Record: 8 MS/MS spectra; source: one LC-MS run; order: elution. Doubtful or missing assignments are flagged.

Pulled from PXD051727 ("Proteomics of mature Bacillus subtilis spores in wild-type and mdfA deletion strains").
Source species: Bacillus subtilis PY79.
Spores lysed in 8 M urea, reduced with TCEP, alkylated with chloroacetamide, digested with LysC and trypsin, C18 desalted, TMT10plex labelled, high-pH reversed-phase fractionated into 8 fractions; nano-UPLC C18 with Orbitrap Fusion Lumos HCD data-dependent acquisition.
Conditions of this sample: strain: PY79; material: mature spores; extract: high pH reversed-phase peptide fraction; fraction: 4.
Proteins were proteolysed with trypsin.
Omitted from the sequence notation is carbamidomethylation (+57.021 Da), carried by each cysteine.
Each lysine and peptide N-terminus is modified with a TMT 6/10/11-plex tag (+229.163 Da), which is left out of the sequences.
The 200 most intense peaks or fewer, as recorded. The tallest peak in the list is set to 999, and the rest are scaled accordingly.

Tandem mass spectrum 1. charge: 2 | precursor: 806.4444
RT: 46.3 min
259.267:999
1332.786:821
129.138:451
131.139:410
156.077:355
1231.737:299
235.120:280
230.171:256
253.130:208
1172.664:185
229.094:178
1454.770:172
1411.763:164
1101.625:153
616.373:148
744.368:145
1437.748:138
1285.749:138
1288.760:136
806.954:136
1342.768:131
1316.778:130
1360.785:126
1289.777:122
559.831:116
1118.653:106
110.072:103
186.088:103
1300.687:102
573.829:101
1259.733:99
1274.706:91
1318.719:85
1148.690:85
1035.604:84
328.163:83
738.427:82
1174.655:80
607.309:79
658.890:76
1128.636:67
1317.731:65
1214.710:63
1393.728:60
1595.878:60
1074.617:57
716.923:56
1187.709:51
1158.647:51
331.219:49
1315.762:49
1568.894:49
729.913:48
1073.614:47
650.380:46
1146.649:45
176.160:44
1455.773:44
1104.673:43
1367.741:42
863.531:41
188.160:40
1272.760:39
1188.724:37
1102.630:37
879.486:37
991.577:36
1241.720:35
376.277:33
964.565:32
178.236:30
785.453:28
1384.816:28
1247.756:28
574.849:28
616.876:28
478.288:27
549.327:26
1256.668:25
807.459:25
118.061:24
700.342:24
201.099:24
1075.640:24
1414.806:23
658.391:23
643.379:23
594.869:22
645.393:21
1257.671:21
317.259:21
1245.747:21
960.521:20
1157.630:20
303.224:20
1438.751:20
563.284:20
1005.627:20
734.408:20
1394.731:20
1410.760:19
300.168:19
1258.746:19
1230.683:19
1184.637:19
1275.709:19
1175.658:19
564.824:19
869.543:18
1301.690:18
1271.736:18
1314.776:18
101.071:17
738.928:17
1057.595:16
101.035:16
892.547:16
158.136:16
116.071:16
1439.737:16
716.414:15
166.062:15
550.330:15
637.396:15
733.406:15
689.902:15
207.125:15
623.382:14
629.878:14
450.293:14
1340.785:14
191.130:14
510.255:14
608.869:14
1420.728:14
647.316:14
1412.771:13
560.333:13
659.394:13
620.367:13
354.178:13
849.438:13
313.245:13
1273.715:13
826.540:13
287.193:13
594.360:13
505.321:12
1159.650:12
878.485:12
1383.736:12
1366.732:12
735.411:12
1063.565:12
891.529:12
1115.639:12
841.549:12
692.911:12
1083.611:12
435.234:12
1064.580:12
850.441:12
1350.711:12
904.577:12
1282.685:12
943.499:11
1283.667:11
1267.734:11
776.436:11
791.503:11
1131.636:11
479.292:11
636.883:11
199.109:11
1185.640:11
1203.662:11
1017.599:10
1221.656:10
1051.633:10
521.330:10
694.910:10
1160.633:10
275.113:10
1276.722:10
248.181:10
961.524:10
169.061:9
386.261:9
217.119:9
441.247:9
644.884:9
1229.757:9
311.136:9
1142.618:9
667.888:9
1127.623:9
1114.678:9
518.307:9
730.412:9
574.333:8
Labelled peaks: nothing assigned
Top candidate: unidentified

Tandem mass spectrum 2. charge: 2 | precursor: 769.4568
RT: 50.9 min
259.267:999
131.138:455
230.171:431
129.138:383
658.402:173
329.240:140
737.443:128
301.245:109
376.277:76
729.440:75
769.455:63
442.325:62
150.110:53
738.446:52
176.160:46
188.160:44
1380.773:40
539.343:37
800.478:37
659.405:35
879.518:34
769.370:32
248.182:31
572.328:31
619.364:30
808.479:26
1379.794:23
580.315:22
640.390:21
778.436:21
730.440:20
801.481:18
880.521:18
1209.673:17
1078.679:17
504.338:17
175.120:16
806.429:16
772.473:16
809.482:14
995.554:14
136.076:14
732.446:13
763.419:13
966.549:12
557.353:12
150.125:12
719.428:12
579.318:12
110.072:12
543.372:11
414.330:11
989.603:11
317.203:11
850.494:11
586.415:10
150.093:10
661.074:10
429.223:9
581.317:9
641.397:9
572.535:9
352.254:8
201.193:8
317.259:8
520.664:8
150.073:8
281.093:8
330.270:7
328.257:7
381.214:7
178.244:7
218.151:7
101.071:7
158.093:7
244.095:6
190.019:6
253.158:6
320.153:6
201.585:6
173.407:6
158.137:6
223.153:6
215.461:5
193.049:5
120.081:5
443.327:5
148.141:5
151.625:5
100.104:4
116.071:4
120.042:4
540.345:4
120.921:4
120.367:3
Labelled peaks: 376.28 = y1 | 539.34 = y2 | 640.39 = y3 | 737.44 = y4 | 808.48 = y5 | 879.52 = y6 | 329.24 = b1 | 442.33 = b2 | 543.37 = b3 | 658.40 = b4 | 729.44 = b5 | 800.48 = b6 | 719.43 = y4-H2O | 301.25 = a1 | 414.33 = a2 | 136.08 = immonium Y | 230.17 = whole tag | 129.14 = tag reporter | 131.14 = tag reporter | 443.33 = b2 isotope | 540.35 = y2 isotope | 641.40 = y3 isotope | 659.41 = b4 isotope | 730.44 = b5 isotope | 738.45 = y4 isotope | 801.48 = b6 isotope | 809.48 = y5 isotope | 880.52 = y6 isotope
Top candidate: VLTDAAPTYK isolated at M+1 (0.99)
Calculated monoisotopic mass: 1535.8965 Da; Protein match: Bifunctional cytochrome P450/NADPH--P450 reductase 1 (cypD, O08394); Stretches of unproven order: none

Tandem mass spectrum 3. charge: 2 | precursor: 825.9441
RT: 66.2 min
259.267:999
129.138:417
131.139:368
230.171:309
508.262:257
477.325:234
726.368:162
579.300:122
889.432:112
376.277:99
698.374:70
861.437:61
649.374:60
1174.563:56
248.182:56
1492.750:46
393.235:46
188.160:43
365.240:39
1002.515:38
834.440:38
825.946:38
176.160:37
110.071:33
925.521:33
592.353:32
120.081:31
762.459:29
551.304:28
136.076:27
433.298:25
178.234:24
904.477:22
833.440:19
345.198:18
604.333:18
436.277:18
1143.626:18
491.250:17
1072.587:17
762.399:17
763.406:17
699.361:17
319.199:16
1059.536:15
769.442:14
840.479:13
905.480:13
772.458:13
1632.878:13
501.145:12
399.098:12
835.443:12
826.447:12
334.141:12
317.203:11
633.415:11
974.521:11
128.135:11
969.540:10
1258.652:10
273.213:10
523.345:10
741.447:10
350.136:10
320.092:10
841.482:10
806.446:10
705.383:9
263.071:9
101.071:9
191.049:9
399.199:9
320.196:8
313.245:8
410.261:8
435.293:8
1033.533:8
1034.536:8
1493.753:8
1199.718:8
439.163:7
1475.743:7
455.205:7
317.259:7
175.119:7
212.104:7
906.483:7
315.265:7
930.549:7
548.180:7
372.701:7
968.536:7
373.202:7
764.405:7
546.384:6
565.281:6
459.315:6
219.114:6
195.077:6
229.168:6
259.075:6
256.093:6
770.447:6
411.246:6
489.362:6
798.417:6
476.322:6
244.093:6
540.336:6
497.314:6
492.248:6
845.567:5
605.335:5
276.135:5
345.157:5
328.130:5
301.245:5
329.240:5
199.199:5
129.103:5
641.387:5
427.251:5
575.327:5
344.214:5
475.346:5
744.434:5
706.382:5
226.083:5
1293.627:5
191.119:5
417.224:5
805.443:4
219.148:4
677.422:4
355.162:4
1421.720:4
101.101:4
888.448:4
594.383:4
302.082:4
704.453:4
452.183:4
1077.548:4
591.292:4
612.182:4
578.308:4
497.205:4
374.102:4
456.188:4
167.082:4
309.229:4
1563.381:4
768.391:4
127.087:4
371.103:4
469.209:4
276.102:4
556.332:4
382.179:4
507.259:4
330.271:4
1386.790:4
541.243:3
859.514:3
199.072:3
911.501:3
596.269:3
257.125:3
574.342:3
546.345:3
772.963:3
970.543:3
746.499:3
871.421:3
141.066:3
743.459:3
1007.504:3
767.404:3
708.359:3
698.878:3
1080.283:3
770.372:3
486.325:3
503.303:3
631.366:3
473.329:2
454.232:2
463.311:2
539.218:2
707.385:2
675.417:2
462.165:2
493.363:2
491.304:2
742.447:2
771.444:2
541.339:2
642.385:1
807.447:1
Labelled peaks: 376.28 = y1 | 477.33 = y2 | 592.35 = y3 | 649.37 = y4 | 762.46 = y5 | 925.52 = y6 | 1072.59 = y7 | 1143.63 = y8 | 1258.65 = y9 | 393.24 = b1 | 508.26 = b2 | 579.30 = b3 | 726.37 = b4 | 889.43 = b5 | 1002.52 = b6 | 1059.54 = b7 | 1174.56 = b8 | 459.32 = y2-H2O | 574.34 = y3-H2O | 575.33 = y3-NH3 | 631.37 = y4-H2O | 708.36 = b4-H2O | 871.42 = b5-H2O | 365.24 = a1 | 551.30 = a3 | 698.37 = a4 | 861.44 = a5 | 974.52 = a6 | 825.95 = precursor 2+ | 191.12 = int. AF-CO | 219.11 = int. AF | 334.14 = int. DAF | 382.18 = int. AFY | 497.21 = int. DAFY | 120.08 = immonium F | 136.08 = immonium Y | 230.17 = whole tag | 128.14 = tag reporter | 129.14 = tag reporter | 131.14 = tag reporter | 826.45 = precursor 2+ isotope
Top candidate: YDAFYLGN(+0.98)TK (0.99)
Calculated monoisotopic mass: 1649.8707 Da; Protein match: Peptidoglycan-N-acetylmuramic acid deacetylase PdaA (pdaA, O34928); Stretches of unproven order: none

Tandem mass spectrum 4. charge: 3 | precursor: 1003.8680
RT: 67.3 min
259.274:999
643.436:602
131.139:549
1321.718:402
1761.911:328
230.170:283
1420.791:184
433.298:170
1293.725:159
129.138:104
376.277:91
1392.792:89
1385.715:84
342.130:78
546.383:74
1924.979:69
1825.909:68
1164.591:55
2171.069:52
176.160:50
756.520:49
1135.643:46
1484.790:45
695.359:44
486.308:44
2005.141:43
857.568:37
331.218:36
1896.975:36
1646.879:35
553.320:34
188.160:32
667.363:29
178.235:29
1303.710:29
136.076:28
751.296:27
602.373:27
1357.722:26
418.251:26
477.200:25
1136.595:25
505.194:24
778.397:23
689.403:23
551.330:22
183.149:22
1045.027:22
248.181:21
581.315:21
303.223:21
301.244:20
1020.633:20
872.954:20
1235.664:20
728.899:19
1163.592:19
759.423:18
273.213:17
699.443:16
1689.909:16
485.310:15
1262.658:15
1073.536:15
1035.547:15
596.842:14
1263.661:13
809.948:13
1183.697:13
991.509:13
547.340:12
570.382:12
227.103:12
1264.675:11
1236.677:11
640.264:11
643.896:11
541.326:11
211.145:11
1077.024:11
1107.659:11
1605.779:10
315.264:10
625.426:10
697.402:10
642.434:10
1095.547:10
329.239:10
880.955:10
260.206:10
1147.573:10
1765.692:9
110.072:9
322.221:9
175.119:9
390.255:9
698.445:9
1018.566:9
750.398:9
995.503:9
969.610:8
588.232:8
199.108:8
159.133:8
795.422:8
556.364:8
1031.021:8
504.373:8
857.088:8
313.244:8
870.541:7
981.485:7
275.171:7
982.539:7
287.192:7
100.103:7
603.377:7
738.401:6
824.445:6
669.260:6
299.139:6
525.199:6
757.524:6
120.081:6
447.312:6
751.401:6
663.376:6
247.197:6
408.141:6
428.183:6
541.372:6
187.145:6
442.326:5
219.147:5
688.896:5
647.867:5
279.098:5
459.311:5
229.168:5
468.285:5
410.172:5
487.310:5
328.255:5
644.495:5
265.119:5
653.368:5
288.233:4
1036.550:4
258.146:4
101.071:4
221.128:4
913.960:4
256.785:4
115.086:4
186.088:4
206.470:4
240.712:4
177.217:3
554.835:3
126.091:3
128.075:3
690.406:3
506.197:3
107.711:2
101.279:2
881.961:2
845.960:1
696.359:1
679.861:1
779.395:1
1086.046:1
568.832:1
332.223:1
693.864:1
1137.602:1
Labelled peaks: 376.28 = y1 | 433.30 = y2 | 546.38 = y3 | 643.44 = y4 | 322.22 = y4 2+ | 756.52 = y5 | 857.57 = y6 | 1020.63 = y7 | 1183.70 = y8 | 331.22 = b1 | 418.25 = b2 | 581.32 = b3 | 695.36 = b4 | 1385.72 = b8 | 1484.79 = b9 | 1825.91 = b12 | 625.43 = y4-H2O | 778.40 = b5-CH4SO | 1321.72 = b8-CH4SO | 1420.79 = b9-CH4SO | 1646.88 = b11-CH4SO | 1761.91 = b12-CH4SO | 1924.98 = b13-CH4SO | 303.22 = a1 | 390.26 = a2 | 553.32 = a3 | 667.36 = a4 | 1357.72 = a8 | 342.13 = int. PED | 408.14 = int. EDY | 410.17 = int. YYT-H2O | 428.18 = int. YYT | 505.19 = int. PEDY | 136.08 = immonium Y | 230.17 = whole tag | 129.14 = tag reporter | 131.14 = tag reporter | 332.22 = b1 isotope | 506.20 = int. PEDY isotope | 696.36 = b4 isotope | 757.52 = y5 isotope | 779.40 = b5-CH4SO isotope
Top candidate: TSYNM(+15.99)KGEVPEDYYTIPLGK isolated at M+1 (0.99)
Calculated monoisotopic mass: 3007.5821 Da; Protein match: Acetoin:2,6-dichlorophenolindophenol oxidoreductase subunit beta (acoB, O34591); Stretches of unproven order: M5-E8, P10-D12

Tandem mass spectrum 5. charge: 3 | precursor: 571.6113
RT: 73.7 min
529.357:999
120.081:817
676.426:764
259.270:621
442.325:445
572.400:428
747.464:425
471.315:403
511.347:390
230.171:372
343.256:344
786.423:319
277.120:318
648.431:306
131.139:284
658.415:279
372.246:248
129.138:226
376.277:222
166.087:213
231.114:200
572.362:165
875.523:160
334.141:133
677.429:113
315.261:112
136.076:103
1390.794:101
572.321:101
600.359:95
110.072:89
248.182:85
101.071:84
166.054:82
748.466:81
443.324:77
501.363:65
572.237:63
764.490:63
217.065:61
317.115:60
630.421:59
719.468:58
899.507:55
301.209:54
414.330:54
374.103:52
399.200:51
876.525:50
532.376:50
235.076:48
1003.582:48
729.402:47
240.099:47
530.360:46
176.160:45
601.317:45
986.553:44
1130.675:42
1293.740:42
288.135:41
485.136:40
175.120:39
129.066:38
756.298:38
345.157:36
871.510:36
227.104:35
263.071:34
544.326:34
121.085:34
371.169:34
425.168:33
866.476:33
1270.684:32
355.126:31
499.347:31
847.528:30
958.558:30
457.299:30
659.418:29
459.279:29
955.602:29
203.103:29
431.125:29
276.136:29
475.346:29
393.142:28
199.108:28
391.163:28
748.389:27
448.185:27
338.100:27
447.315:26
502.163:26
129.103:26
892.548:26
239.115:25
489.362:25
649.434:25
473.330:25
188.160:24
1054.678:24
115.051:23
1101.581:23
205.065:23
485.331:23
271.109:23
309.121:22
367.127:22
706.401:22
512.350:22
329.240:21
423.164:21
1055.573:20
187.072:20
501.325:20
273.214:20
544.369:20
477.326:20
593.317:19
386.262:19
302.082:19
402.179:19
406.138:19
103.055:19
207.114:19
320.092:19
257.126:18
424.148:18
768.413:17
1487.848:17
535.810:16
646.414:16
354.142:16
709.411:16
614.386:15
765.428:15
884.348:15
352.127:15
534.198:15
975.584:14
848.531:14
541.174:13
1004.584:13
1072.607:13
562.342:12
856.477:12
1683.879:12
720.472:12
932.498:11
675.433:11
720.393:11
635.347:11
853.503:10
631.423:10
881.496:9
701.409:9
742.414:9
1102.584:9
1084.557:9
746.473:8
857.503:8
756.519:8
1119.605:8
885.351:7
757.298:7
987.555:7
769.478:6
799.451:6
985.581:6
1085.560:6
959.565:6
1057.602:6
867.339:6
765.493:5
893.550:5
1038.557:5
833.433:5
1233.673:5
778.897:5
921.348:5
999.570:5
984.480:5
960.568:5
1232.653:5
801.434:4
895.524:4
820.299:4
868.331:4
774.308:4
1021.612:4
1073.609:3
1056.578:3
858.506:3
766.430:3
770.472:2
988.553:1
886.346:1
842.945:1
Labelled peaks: 166.09 = y1 | 343.26 = b1 | 442.33 = b2 | 529.36 = b3 | 676.43 = b4 | 747.46 = b5 | 1101.58 = b8 | 276.14 = y2-H2O | 277.12 = y2-NH3 | 334.14 = y3-NH3 | 391.16 = y4-NH3 | 448.19 = y5-NH3 | 820.30 = y8-NH3 | 511.35 = b3-H2O | 658.42 = b4-H2O | 986.55 = b7-H2O | 1084.56 = b8-NH3 | 315.26 = a1 | 414.33 = a2 | 501.36 = a3 | 648.43 = a4 | 719.47 = a5 | 115.05 = int. GG | 205.07 = int. M(+15.99)G | 302.08 = int. N(-17.03)M(+15.99)G | 355.13 = int. EQN(-17.03) | 502.16 = int. EQN(-17.03)M(+15.99) | 101.07 = immonium Q | 120.08 = immonium F | 230.17 = whole tag | 129.14 = tag reporter | 131.14 = tag reporter | 121.09 = immonium F isotope | 443.32 = b2 isotope | 512.35 = b3-H2O isotope | 530.36 = b3 isotope | 649.43 = a4 isotope | 659.42 = b4-H2O isotope | 677.43 = b4 isotope | 720.47 = a5 isotope | 748.47 = b5 isotope | 987.56 = b7-H2O isotope | 988.55 = b7-H2O 2nd isotope | 1085.56 = b8-NH3 isotope | 1102.58 = b8 isotope
Top candidate: LVSFAEQN(-17.03)M(+15.99)GGGQF (0.30) or LVSFAEQNM(+15.99)GGGQ(-17.03)F (0.20) or LVSFAEQ(-17.03)NM(+15.99)GGGQF (0.10)

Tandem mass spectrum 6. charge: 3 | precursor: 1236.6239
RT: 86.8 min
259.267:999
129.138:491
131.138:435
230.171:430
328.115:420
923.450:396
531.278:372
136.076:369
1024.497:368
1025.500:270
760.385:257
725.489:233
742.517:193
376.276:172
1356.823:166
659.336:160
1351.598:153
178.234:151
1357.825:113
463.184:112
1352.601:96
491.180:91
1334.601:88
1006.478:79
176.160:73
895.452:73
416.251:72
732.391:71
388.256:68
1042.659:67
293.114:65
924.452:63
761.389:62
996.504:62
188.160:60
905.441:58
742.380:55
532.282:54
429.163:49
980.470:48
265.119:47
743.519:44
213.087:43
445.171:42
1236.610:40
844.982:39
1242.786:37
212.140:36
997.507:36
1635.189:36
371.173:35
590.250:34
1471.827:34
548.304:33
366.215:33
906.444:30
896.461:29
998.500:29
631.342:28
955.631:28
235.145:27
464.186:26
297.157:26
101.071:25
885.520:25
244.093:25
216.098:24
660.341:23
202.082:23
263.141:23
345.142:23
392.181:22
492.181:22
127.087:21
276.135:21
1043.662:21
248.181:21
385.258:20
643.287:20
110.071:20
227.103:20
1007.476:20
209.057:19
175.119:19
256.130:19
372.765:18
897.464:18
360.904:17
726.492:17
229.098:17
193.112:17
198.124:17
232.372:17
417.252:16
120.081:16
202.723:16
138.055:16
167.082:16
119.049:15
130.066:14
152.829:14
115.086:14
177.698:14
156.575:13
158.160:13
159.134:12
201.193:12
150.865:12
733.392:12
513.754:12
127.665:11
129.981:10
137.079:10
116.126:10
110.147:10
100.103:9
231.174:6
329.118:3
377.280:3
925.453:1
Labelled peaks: 376.28 = y1 | 742.52 = y4 | 955.63 = y6 | 1042.66 = y7 | 1242.79 = y9 | 1356.82 = y10 | 416.25 = b1 | 531.28 = b2 | 659.34 = b3 | 760.39 = b4 | 923.45 = b5 | 1024.50 = b6 | 1351.60 = b9 | 725.49 = y4-NH3 | 742.38 = b4-H2O | 905.44 = b5-H2O | 1006.48 = b6-H2O | 388.26 = a1 | 631.34 = a3 | 732.39 = a4 | 895.45 = a5 | 996.50 = a6 | 202.08 = int. NS | 213.09 = int. PD | 216.10 = int. SQ | 235.15 = int. YV-CO | 244.09 = int. DQ | 263.14 = int. YV | 265.12 = int. TY | 293.11 = int. YE | 328.12 = int. PDD | 345.14 = int. DQT | 392.18 = int. VYE | 429.16 = int. TPDD | 445.17 = int. SQDN | 491.18 = int. PDDY | 590.25 = int. PDDYV | 101.07 = immonium Q | 136.08 = immonium Y | 230.17 = whole tag | 129.14 = tag reporter | 131.14 = tag reporter | 137.08 = immonium Y isotope | 231.17 = whole tag isotope | 329.12 = int. PDD isotope | 377.28 = y1 isotope | 417.25 = b1 isotope | 492.18 = int. PDDY isotope | 532.28 = b2 isotope | 660.34 = b3 isotope | 726.49 = y4-NH3 isotope | 733.39 = a4 isotope | 743.52 = y4 isotope | 761.39 = b4 isotope | 896.46 = a5 isotope | 897.46 = a5 2nd isotope | 906.44 = b5-H2O isotope | 924.45 = b5 isotope | 925.45 = b5 2nd isotope | 997.51 = a6 isotope | 1007.48 = b6-H2O isotope | 1025.50 = b6 isotope | 1043.66 = y7 isotope | 1352.60 = b9 isotope | 1357.83 = y10 isotope
Top candidate: WDQTYTPDDYVYEISQDNSLSNVPLRK isolated at M+3 (0.98)
Calculated monoisotopic mass: 3703.8412 Da; Protein match: D-alanyl-D-alanine carboxypeptidase DacA (dacA, P08750); Stretches of unproven order: P7-D9, Y10-D17, S19-L20, N22-V23, P24-R26

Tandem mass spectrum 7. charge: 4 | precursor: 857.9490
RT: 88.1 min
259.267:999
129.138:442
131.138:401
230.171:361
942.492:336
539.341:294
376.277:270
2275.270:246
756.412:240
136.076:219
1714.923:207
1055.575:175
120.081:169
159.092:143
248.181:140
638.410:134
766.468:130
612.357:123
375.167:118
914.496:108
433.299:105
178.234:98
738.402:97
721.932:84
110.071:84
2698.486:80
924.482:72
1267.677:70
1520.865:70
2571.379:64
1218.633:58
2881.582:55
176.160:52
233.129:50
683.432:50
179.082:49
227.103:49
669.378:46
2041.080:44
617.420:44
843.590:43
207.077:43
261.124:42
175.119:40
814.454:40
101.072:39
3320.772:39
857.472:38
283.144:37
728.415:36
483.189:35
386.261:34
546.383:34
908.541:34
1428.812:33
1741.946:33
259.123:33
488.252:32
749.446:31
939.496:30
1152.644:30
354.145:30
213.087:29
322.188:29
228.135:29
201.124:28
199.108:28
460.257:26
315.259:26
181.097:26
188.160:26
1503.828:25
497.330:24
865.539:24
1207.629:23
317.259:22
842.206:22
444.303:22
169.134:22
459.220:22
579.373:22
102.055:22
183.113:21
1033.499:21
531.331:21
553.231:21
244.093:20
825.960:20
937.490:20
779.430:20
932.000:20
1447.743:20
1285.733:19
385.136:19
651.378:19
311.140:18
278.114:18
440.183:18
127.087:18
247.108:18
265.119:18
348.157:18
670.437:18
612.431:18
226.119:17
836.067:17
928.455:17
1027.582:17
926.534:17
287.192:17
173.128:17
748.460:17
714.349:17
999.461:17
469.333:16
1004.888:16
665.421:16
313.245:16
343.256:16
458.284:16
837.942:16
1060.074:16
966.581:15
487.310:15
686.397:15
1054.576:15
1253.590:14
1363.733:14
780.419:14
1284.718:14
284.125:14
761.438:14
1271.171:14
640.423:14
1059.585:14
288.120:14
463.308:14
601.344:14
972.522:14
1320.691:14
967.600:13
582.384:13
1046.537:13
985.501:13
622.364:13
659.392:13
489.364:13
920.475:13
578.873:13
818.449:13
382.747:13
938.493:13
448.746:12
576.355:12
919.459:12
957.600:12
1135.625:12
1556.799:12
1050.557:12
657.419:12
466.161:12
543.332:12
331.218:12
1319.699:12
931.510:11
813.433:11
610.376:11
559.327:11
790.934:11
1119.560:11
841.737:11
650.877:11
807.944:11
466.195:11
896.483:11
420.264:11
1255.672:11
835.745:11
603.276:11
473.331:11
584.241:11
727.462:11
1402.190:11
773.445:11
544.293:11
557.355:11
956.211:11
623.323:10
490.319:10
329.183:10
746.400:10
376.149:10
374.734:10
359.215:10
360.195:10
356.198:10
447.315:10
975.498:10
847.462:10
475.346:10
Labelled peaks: 376.28 = y1 | 539.34 = y2 | 638.41 = y3 | 766.47 = y4 | 865.54 = y5 | 966.58 = y6 | 1152.64 = y8 | 1267.68 = y9 | 287.19 = b1 | 497.33 = b3 | 612.36 = b4 | 669.38 = b5 | 756.41 = b6 | 942.49 = b7 | 1055.58 = b8 | 1218.63 = b9 | 1447.74 = b11 | 748.46 = y4-H2O | 749.45 = y4-NH3 | 1135.63 = y8-NH3 | 1363.73 = y10-NH3 | 1046.54 = y16-NH3 2+ | 738.40 = b6-H2O | 924.48 = b7-H2O | 469.33 = a3 | 728.42 = a6 | 914.50 = a7 | 1027.58 = a8 | 288.12 = int. GET | 329.18 = int. TVQ | 375.17 = int. PYN | 488.25 = int. PYNI | 603.28 = int. PYNIN(+0.98) | 714.35 = int. PEPYNI | 101.07 = immonium Q | 102.06 = immonium E | 136.08 = immonium Y | 159.09 = immonium W | 230.17 = whole tag | 129.14 = tag reporter | 131.14 = tag reporter
Top candidate: GPIDGSWIYTQPEPYNIN(+0.98)GETVQVYK isolated at M+1 (0.75) or GPIDGSWIYTQPEPYNINGETVQVYK isolated at M+2 (0.15)
Protein match: Uncharacterized protein YtzB (ytzB, O32065)

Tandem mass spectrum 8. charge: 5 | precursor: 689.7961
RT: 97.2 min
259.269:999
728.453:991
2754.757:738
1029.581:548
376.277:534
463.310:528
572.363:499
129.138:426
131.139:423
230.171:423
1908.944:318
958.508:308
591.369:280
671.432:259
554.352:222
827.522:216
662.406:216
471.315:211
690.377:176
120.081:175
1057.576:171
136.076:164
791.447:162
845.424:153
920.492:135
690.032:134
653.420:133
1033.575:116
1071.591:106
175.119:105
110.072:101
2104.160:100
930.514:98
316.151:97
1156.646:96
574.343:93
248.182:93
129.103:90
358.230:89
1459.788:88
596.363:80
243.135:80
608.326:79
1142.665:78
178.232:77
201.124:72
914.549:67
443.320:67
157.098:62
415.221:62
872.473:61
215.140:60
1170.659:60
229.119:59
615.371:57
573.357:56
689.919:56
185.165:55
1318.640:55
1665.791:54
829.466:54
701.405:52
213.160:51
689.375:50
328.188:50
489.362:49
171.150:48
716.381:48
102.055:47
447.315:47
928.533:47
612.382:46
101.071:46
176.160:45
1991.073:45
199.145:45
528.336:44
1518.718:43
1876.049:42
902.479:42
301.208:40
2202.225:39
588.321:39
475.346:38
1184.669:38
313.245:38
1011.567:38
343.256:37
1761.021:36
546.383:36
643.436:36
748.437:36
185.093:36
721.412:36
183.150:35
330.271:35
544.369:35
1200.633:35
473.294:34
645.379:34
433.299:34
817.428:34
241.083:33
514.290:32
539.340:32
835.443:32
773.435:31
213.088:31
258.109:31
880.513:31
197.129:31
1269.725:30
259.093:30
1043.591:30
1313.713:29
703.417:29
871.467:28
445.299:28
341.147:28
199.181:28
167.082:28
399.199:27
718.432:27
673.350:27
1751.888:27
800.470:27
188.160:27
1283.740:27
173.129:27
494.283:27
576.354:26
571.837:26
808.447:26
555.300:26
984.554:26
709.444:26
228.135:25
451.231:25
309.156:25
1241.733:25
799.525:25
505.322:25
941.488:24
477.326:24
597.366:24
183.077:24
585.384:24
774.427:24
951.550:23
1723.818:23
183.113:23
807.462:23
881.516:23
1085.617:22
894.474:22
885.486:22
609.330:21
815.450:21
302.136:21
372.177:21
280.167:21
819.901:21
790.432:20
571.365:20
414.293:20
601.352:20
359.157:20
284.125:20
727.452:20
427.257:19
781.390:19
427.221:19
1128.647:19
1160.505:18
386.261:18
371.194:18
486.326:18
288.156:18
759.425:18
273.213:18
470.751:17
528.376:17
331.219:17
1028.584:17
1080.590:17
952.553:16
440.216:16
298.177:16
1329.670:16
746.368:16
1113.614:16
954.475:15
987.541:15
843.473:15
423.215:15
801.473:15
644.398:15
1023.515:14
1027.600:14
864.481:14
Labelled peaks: 376.28 = y1 | 463.31 = y2 | 591.37 = y3 | 662.41 = y4 | 791.45 = y5 | 920.49 = y6 | 1033.58 = y7 | 1761.02 = y11 | 1876.05 = y12 | 1991.07 = y13 | 2104.16 = y14 | 301.21 = b1 | 358.23 = b2 | 471.32 = b3 | 572.36 = b4 | 671.43 = b5 | 728.45 = b6 | 827.52 = b7 | 914.55 = b8 | 1029.58 = b9 | 1142.67 = b10 | 1241.73 = b11 | 445.30 = y2-H2O | 573.36 = y3-H2O | 574.34 = y3-NH3 | 644.40 = y4-H2O | 645.38 = y4-NH3 | 773.44 = y5-H2O | 774.43 = y5-NH3 | 902.48 = y6-H2O | 1128.65 = y8-H2O | 554.35 = b4-H2O | 653.42 = b5-H2O | 1011.57 = b9-H2O | 273.21 = a1 | 443.32 = a3 | 544.37 = a4 | 643.44 = a5 | 799.53 = a7 | 129.10 = int. VG-CO | 157.10 = int. VG | 171.15 = int. VV-CO | 173.13 = int. TV-CO | 183.11 = int. TV-H2O | 185.17 = int. IV-CO | 197.13 = int. IT-H2O | 199.15 = int. VV | 201.12 = int. TV | 213.16 = int. IV | 215.14 = int. IT | 229.12 = int. DI | 241.08 = int. EE-H2O | 243.14 = int. EI | 258.11 = int. QE | 259.09 = int. EE | 284.13 = int. VSD-H2O | 302.14 = int. VSD | 316.15 = int. SDI | 328.19 = int. DIV | 359.16 = int. GVSD | 371.19 = int. QEI | 372.18 = int. LEE | 415.22 = int. VSDI | 427.26 = int. DIVV | 473.29 = int. DK | 486.33 = int. KQ | 588.32 = int. DDK | 601.35 = int. DKQ | 615.37 = int. KQE | 701.41 = int. LDDK | 716.38 = int. DDKQ | 101.07 = immonium Q | 102.06 = immonium E | 230.17 = whole tag | 129.14 = tag reporter | 131.14 = tag reporter
Top candidate: AGITVGVSDIVVLDDKQEILEEAQSK isolated at M+1 (0.99)
Calculated monoisotopic mass: 3442.9379 Da; Protein match: DNA-directed RNA polymerase subunit beta' (rpoC, P37871); Stretches of unproven order: K16-I19